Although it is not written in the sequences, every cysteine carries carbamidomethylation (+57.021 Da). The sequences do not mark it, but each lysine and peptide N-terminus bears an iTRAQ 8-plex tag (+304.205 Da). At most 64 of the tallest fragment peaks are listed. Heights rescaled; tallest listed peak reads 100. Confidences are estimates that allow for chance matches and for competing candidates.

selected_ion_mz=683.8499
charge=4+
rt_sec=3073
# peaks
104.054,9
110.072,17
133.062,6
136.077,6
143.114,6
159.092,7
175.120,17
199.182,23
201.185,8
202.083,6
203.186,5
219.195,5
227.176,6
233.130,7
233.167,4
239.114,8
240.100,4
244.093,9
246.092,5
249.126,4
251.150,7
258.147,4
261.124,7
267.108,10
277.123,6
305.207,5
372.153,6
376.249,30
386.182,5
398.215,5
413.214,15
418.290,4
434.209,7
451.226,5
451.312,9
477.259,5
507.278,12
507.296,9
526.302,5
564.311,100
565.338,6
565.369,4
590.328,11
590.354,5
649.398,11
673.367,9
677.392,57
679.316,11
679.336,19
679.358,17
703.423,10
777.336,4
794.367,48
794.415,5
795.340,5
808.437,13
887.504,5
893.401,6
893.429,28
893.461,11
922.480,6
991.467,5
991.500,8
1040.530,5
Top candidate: AMGIMNSFVNDIFERIAGEASR (confidence 0.90)
Modifications: only the fixed ones
Formula: C111[13C]7H190N33[15N]O36S2
Error: -0.9 ppm
Backbone bonds with an ion: 7 of 21
Measured neutral mass: 2731.370 Da
Order taken from the database: S7-S21
Fragment matches:
- b3, 564.311
- b4, 677.392
- b1, 376.249
- y1, 175.120
- prec-H2O++++, 679.358
- b5, 808.437
- a4, 649.398
- M immonium, 104.054
- b2, 507.296
- b7-H2O, 991.500
- b6, 922.480

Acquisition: Biological source: Felis catus. The sample: time: 7 days post-infection. Proteolysis was carried out with trypsin. Instrument = TripleTOF 5600.